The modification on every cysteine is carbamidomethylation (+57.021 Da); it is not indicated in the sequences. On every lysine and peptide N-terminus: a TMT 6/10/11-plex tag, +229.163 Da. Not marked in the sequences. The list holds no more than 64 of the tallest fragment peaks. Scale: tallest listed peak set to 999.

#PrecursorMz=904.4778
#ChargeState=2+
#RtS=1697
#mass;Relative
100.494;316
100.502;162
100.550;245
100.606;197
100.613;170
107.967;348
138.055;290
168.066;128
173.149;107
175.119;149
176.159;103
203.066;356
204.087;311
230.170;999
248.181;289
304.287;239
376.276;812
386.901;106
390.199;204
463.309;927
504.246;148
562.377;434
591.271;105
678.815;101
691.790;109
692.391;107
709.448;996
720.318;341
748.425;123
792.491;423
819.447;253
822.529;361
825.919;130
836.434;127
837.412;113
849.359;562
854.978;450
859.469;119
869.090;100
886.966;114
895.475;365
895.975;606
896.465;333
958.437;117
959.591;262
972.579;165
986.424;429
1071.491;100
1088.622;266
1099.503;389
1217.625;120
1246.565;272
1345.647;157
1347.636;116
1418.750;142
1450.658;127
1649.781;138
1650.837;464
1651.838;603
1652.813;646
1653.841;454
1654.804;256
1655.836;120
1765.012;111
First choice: CNSEEHIFVSK [99%]
Elemental formula: C73[13C]8H128N18[15N]2O24S
Explained intensity: 48%
Species: Rattus norvegicus
Residues whose order the peaks leave open: none
Marked peaks: 376.28 y1, 463.31 y2, 562.38 y3, 709.45 y4, 822.53 y5, 959.59 y6, 1088.62 y7, 1418.75 y10, 390.20 b1, 504.25 b2, 591.27 b3, 720.32 b4, 849.36 b5, 986.42 b6, 1099.50 b7, 1246.57 b8, 1345.65 b9, 895.48 precursor-H2O++, 895.98 precursor-NH3++, 230.17 intact tag

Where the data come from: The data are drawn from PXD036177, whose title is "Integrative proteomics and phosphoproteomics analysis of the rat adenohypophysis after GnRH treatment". The sample material stems from Rattus norvegicus. Sample details: material: adenohypophysis; multiplexed conditions: negative control and GnRH (gonadorelin) treated. Peptides were produced with trypsin as the protease. The mass spectrometer used was Q Exactive HF, with HCD as the fragmentation method.